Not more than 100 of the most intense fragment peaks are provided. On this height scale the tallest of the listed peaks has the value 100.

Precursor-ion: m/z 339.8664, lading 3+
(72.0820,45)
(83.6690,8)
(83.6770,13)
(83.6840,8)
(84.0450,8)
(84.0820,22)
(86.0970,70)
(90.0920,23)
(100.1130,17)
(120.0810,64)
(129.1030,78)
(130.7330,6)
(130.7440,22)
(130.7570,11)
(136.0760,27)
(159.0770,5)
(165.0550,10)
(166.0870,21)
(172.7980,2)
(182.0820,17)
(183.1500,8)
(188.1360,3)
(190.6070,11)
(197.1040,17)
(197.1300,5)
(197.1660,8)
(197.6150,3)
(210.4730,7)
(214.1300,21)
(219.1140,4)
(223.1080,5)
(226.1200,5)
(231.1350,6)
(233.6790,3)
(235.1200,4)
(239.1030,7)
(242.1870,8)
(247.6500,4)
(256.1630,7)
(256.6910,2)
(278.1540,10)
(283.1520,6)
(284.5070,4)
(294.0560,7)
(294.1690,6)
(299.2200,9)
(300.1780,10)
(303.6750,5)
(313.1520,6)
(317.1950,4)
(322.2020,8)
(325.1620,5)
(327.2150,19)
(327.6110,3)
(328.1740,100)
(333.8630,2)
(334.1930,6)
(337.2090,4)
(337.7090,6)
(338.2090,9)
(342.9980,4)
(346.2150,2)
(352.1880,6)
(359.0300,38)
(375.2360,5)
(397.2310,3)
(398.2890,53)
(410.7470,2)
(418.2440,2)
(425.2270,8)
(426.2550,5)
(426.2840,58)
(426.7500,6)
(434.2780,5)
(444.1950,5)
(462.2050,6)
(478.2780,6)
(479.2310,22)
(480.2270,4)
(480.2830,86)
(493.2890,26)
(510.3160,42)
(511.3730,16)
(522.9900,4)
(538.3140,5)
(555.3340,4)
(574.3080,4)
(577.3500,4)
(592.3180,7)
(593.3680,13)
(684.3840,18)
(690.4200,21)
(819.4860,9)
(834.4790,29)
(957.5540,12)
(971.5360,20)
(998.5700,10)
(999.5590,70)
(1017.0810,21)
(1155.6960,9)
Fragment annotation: [(182.0820, "y1 +Y"), (239.1030, "y2 +G"), (352.1880, "y3 +I"), (480.2830, "y4 +K"), (593.3680, "y5 +I"), (690.4200, "y6 +P"), (214.1300, "b2 +GR"), (328.1740, "b3 +N"), (425.2270, "b4 +P"), (538.3140, "b5 +I"), (197.1040, "b2-NH3"), (819.4860, "b8-NH3"), (300.1780, "a3"), (397.2310, "a4"), (510.3160, "a5"), (333.8630, "p-H2O^3+"), (334.1930, "p-NH3^3+"), (84.0820, "imm K-NH3"), (86.0970, "imm L/I"), (136.0760, "imm Y")]
Proposed sequence: GRNPIKIGY
Estimated confidence: 99%
Molecular formula: C46H76N14O12
Calculated monoisotopic mass: 1016.5767 Da
Backbone bonds with an ion: 7 of 8
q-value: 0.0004
From protein: Putative RNA-binding protein 15B (RBM15B, Q8NDT2)
Protein positions: 403-411
Order not fixed by the main ion series: G1-R2

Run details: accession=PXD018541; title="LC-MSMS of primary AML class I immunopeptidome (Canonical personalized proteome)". The analysed material came from Homo sapiens. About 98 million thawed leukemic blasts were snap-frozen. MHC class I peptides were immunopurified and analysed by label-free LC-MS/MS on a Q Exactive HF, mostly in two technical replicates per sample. The sample: material: xenograft tumor from NSG mouse; clinical group: acute myeloid leukemia; extract: MHC class I peptides. Prep note: protease digestion skipped. The mass spectrometer used for acquisition was Q Exactive HF.